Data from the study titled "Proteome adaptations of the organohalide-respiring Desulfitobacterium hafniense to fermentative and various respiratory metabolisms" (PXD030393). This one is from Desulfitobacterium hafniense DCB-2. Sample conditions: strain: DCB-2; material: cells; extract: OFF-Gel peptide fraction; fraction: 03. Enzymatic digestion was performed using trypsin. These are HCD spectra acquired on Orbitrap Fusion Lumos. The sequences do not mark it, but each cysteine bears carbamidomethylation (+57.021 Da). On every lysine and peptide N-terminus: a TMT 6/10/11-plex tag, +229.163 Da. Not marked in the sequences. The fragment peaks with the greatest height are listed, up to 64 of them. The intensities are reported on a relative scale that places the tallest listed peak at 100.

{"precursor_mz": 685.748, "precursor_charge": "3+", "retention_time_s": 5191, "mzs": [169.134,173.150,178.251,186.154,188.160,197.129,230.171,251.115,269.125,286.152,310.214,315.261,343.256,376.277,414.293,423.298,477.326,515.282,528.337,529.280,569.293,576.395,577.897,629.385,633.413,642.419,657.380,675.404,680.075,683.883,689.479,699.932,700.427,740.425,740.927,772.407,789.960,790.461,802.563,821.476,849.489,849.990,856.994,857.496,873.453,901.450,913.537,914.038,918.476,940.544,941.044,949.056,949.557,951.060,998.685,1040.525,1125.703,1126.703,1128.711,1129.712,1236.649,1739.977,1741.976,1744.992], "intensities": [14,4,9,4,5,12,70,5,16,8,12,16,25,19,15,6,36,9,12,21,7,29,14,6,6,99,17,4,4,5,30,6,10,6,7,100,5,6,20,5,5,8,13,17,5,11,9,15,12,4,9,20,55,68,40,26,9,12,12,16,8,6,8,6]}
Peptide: LANEDERPVILVTK, 99%
Modified residues: only the fixed ones; Molecular formula: C86[13C]8H161N21[15N]2O27; Cleavages seen: 12 of 13; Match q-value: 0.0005; Protein match: PhoH family protein (Dhaf_3602, B8FQT2); Position in protein: 111-124; Protein's organism: Desulfitobacterium hafniense; Precursor neutral mass: 2054.222 Da; Termini: one end was not made by the enzyme; Residues whose order the peaks leave open: P8-V9
Annotated peaks: y1 +K 376.277 | y2 +T 477.326 | y3 +V 576.395 | y4 +L 689.479 | y5 +I 802.563 | y7 +PV 998.685 | y8++ +R 577.897 | y9++ +E 642.419 | y10++ +D 699.932 | y12++ +NE 821.476 | y13++ +A 856.994 | b1 +L 343.256 | b2 +A 414.293 | b3 +N 528.337 | b4 +E 657.380 | b5 +D 772.407 | b6 +E 901.450 | b7++ +R 529.280 | b10++ +PVI 683.883 | b11++ +L 740.425 | b12++ +V 789.960 | y9-H2O++ 633.413 | b7-NH3 1040.525 | b8-NH3++ 569.293 | b9-NH3 1236.649 | a1 315.261 | a4 629.385 | a6 873.453 | prec-NH3+++ 680.075 | PV-CO internal 169.134 | PV internal 197.129 | ER internal 286.152 | PVI internal 310.214 | PVIL internal 423.298 | whole tag 230.171 | y10++ isotope 700.427 | b11++ isotope 740.927 | b12++ isotope 790.461 | y13++ isotope 857.496